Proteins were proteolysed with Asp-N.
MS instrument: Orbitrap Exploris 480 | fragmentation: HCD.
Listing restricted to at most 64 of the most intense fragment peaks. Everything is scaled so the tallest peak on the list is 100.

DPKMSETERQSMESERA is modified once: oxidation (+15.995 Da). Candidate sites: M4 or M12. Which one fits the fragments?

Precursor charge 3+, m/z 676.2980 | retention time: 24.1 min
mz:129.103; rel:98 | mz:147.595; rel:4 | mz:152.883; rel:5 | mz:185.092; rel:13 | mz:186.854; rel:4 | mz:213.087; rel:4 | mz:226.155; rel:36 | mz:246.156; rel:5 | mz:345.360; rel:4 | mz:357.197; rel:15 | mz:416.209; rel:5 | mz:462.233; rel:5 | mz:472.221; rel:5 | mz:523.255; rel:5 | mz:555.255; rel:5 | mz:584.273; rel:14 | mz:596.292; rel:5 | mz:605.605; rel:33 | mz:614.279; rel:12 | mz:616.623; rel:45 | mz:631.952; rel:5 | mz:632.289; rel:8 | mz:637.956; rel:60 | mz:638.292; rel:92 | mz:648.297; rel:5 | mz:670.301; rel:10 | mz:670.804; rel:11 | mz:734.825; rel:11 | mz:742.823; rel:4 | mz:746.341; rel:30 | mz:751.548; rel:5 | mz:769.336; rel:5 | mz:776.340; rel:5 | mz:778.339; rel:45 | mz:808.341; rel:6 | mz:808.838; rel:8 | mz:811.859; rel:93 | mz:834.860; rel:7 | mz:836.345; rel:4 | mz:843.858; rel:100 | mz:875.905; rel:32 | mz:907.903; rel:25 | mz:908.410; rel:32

ion(s): y9++ at 555.255, y12++ at 734.825 and y13++ at 778.339 | fits: M12 | does not fit: M4. Site: M12. Peptide: DPKMSETERQSM[+15.9949]ESERA.

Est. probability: 99%
What each peak is:
* 246.156 = y2
* 462.233 = y4
* 555.255 = y9++
* 670.301 = y11++
* 734.825 = y12++
* 778.339 = y13++
* 843.858 = y14++
* 907.903 = y15++
* 605.605 = y15+++
* 637.956 = y16+++
* 213.087 = b2
* 472.221 = b4
* 523.255 = y9-CH4SO++
* 746.341 = y13-CH4SO++
* 769.336 = y13-H2O++
* 811.859 = y14-CH4SO++
* 834.860 = y14-H2O++
* 875.905 = y15-CH4SO++
* 185.092 = a2
* 357.197 = int(PKM)
* 638.292 = y16+++ 13C
* 670.804 = y11++ 13C
* 908.410 = y15++ 13C